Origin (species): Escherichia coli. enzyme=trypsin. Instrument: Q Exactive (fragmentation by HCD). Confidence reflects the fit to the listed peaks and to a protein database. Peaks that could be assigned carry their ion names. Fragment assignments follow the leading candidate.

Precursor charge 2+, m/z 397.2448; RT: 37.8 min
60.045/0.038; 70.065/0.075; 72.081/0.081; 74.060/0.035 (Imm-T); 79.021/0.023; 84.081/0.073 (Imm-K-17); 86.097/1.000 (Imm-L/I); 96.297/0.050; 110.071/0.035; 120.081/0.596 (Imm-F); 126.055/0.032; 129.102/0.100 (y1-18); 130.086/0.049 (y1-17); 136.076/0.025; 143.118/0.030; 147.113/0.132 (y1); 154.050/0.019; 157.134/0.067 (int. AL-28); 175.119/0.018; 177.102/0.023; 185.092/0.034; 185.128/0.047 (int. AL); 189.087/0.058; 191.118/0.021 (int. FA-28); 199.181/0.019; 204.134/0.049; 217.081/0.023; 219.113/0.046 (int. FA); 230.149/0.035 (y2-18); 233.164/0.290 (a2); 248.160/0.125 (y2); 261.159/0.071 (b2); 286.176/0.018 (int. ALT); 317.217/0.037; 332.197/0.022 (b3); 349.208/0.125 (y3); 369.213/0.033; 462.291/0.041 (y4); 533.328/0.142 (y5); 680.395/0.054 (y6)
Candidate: LFALTTK - very strong, 99%
Mods: none | Monoisotopic mass: 792.4745 Da | Share of listed intensity explained: 81% | Cleavages seen: 6 of 6 | Source protein: tRNA (cytidine(34)-2'-O)-methyltransferase (trmL, P0AGJ7)